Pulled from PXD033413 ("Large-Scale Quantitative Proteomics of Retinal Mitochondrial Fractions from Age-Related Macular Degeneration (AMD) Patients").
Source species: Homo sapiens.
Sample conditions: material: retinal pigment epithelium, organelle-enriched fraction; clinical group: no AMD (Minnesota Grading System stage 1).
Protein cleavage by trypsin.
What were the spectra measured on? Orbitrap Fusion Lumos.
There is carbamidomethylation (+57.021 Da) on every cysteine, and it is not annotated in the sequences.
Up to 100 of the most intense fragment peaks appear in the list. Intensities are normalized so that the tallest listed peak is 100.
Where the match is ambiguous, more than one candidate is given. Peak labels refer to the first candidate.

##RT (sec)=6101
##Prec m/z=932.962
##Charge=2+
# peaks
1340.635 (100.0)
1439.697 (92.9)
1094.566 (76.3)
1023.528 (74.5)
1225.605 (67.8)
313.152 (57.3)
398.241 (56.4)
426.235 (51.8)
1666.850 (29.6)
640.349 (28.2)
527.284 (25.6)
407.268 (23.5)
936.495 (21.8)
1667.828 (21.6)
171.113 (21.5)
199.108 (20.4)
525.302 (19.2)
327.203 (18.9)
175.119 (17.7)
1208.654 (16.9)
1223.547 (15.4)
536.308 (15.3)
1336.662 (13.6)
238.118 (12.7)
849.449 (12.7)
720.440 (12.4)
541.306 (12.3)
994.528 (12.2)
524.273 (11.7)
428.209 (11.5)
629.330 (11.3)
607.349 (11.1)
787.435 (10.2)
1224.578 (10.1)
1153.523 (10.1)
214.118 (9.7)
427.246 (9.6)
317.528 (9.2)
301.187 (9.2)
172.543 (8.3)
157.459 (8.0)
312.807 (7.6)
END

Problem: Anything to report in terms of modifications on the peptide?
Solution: Nope.

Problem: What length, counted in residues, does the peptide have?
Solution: Peptide length = 18 residues.

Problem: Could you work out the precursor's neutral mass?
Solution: 1863.909 Da, calculated as (m/z − 1.00728) × 2.

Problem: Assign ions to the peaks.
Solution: {"y1 +R": 175.119, "y7": 849.449, "y8 +S": 936.495, "y9 +S": 1023.528, "y10 +A": 1094.566, "y11 +M": 1225.605, "y12 +D": 1340.635, "y13 +V": 1439.697, "y16 +GGI": 1666.850, "b2 +PT": 199.108, "b4 +GG": 313.152, "b5 +I": 426.235, "b6 +V": 525.302, "b3-H2O": 238.118, "a2": 171.113, "a5": 398.241, "internal GGIV": 327.203}

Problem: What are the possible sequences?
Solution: PTGGIVDMASSTFQGIQR
Estimated confidence: 0.99
Could also be: -

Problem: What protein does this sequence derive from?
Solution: Intermembrane lipid transfer protein VPS13C (VPS13C, Q709C8), residues 3566 to 3583.

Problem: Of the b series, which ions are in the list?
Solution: b2, b4, b5 and b6.

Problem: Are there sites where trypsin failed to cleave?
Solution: No missed cleavages.

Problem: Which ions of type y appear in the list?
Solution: y1, y7, y8, y9, y10, y11, y12, y13 and y16.